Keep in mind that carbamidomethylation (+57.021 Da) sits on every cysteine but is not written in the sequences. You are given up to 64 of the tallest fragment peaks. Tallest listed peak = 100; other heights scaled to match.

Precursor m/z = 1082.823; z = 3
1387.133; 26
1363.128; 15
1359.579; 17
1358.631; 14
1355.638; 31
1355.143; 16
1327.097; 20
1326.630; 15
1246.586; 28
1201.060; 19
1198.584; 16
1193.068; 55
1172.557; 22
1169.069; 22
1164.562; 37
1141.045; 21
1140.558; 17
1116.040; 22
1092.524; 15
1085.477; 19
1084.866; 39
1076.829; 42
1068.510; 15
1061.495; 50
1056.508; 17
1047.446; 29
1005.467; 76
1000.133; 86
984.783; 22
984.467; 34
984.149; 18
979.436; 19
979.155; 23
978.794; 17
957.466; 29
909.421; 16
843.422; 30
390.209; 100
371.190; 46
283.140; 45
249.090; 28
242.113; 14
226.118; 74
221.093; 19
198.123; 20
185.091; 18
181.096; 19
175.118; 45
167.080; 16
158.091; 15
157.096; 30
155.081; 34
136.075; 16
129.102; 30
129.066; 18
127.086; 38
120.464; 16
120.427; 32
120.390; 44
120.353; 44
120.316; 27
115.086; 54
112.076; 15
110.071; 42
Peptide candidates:
* M[Oxidation]TPQGPSM[Oxidation]GPPGYGGNPSVRPGLAQSGMDQSR (0.90)
Mods: oxidation on M1 and oxidation on M8 | Molecular formula: C133H212N42O47S3 | Explained intensity: 43% | Cleavages seen: 12 of 31 | Protein: SWI/SNF-related matrix-associated actin-dependent regulator of chromatin subfamily D member 1 (SMARCD1, Q96GM5) | Order taken from the database: M1-T2, P3-Q4, P6-M8, P11-Y13, G14-N16, P17-R20, P21-L23, A24-D29, Q30-S31
Assigned peaks:
imm. Y 136.075
y1-NH3 158.091
y1 175.118
b2-CH4SO 185.091
a2 221.093
int(GPS) 242.113
b2 249.090
int(PQG) 283.140
y3 390.209
y16 2+ 843.422
y19 2+ 957.466
y9 979.436
y30 3+ 1000.133
parent-CH4SO 3+ 1061.495
parent-H2O 3+ 1076.829
y22 2+ 1116.040
y23 2+ 1164.562
y24 2+ 1193.068
y12 1246.586
y27-CH4SO 2+ 1326.630
y28-CH4SO 2+ 1355.143
y28-CH4SO 2+ iso1 1355.638
y27 2+ 1358.631
b28-NH3 2+ 1363.128
y28 2+ 1387.133

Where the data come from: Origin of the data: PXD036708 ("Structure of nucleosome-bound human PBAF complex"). The biological source of the sample is Homo sapiens. PBAF (expressed in Expi293F cells) mixed 1:1 with acetylated nucleosome plus ADP-BeF3, cross-linked with DSS, acetone precipitated, reduced, alkylated, trypsin digested, C18 desalted; EASY-nLC, Q Exactive DDA, pLink2 analysis. Sample conditions: strain: Expi293F; material: purified recombinant PBAF complex bound to acetylated nucleosome; treatment: DSS cross-linking with ADP-BeF3. Digest: trypsin. Instrument and fragmentation method: Q Exactive, HCD.